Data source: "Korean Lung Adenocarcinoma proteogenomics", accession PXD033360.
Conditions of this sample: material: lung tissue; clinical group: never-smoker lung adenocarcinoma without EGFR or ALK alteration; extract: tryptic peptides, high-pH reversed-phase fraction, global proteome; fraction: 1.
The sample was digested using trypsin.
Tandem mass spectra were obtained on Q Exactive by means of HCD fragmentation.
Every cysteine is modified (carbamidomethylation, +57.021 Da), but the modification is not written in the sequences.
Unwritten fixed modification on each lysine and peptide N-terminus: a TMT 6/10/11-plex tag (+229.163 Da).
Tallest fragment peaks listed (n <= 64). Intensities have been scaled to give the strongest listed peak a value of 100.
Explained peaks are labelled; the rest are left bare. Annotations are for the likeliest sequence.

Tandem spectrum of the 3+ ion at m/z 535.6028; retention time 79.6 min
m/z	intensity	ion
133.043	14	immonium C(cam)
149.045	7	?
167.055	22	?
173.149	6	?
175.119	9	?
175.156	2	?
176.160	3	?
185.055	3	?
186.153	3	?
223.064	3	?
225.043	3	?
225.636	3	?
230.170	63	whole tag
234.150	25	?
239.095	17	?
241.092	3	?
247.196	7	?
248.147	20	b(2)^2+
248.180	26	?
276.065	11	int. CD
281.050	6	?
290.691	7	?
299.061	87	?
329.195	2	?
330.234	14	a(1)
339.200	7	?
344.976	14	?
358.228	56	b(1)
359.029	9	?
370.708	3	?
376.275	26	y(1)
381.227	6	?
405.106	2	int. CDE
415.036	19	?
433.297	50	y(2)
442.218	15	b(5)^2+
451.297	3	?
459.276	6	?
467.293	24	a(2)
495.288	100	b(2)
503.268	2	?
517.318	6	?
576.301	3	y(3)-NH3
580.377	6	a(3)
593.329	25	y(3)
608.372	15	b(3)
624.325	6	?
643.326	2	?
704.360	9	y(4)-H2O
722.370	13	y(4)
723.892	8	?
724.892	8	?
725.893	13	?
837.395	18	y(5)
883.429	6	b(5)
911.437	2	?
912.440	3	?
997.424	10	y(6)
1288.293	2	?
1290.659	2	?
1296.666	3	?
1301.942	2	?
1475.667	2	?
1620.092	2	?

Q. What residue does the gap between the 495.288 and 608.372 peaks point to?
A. Gap 113.084: leucine or isoleucine (L/I), residue mass 113.084.

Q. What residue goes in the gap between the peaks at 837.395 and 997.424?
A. Taking the difference yields 160.029, in agreement with cysteine (C) with carbamidomethylation, residue mass 160.031.

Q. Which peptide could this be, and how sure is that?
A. {"QHICDECGK": "99%"}

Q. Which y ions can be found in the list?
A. y1, y2, y3, y4, y5 and y6.

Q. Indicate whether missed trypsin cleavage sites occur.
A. It has none.

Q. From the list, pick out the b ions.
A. b1, b2, b3 and b5.